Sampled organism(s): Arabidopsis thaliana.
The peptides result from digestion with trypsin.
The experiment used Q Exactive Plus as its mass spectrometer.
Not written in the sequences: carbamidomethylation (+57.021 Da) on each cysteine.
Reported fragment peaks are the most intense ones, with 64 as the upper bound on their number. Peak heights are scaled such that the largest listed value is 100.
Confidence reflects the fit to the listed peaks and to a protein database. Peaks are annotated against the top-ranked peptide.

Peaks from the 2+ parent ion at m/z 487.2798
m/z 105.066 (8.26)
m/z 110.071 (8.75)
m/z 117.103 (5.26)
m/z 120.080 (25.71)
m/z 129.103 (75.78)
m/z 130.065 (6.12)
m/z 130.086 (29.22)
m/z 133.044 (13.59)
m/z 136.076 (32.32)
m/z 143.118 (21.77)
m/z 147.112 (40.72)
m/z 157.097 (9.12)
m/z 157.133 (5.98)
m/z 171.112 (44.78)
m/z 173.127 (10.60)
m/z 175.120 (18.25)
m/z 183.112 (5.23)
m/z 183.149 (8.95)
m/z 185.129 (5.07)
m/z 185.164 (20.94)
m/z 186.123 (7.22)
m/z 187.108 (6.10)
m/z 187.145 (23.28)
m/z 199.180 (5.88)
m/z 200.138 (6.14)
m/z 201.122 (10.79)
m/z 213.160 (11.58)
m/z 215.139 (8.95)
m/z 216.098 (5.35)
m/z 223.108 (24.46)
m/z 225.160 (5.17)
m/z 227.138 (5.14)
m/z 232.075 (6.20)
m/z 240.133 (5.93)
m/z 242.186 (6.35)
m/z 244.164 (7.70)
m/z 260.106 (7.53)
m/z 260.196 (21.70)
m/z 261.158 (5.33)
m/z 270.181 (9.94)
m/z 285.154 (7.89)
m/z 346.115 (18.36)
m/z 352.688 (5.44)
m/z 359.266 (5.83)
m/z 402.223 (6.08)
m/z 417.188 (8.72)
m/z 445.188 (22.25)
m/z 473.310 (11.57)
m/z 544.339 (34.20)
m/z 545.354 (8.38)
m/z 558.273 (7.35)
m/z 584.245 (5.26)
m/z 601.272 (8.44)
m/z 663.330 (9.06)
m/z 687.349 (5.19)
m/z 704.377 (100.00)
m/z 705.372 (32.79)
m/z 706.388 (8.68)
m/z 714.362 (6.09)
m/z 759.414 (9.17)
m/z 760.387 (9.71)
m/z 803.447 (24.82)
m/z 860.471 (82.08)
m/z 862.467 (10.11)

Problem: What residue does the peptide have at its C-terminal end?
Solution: The residue is lysine (K).

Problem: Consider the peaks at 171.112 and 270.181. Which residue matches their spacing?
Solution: Subtraction gives 99.069, which matches the residue mass of valine (V) (99.068).

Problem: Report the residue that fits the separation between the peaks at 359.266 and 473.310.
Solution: The step is 114.044; asparagine (N) has residue mass 114.043 and matches it.

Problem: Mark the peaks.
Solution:
147.11 y1 +K
260.20 y2 +L
359.27 y3 +V
473.31 y4 +N
544.34 y5 +A
704.38 y6 +C
352.69 y6^2
803.45 y7 +V
402.22 y7^2
860.47 y8 +G
171.11 b2 +LG
270.18 b3 +V
714.36 b7
129.10 y1-18
130.09 y1-17
687.35 y6-17
143.12 a2
242.19 a3
157.10 internal-GV
185.16 internal-VL-28
213.16 internal-VL
232.08 internal-CA
260.11 internal-VC
285.15 internal-ANV
346.12 internal-CAN
445.19 internal-VCAN
133.04 imm C(cam)

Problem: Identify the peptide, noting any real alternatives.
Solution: LGVCANVLK
Certainty: 99%